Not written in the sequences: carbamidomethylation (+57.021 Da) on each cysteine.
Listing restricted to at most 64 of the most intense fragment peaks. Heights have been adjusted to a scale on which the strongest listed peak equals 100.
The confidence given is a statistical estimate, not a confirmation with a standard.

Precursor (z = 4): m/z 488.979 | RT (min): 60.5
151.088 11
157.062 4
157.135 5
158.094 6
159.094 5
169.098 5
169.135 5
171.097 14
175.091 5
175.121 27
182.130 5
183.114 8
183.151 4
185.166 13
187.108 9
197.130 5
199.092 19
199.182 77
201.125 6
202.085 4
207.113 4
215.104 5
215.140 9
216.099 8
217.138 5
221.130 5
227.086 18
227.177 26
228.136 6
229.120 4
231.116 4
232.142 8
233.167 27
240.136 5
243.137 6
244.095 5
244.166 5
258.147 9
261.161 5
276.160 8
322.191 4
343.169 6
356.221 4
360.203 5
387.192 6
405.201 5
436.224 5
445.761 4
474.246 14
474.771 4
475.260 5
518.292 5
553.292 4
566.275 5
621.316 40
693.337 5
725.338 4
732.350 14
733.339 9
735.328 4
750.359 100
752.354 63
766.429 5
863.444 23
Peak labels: y2 at 276.160 | y3 at 405.201 | y4 at 518.292 | y11²⁺ at 725.338 | b2 at 261.161 | y2-H2O at 258.147 | y3-H2O at 387.192 | y11-CH4SO²⁺ at 693.337 | a2 at 233.167
Plausible peptides:
#1 FLNEFDRDM(ox)NHLEEK (probable)
Modifications: oxidation on M9
Formula: C84H125N23O29S
Backbone bonds with an ion: 5 of 14
Protein: 1,4-alpha-glucan branching enzyme (A0A8R2GAR6)
Location: 564-578
Precursor neutral mass: 1951.887 Da
Order not fixed by the main ion series: F1-L2, N3-E4, F5-H11, E14-K15

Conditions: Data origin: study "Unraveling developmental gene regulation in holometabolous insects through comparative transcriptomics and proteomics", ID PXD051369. Biological source: Bombyx mori. Experimental condition: material: whole animal; time: egg, freshly laid (white); stage: egg. The protease used was trypsin. Spectra were recorded on Orbitrap Exploris 480 using HCD fragmentation.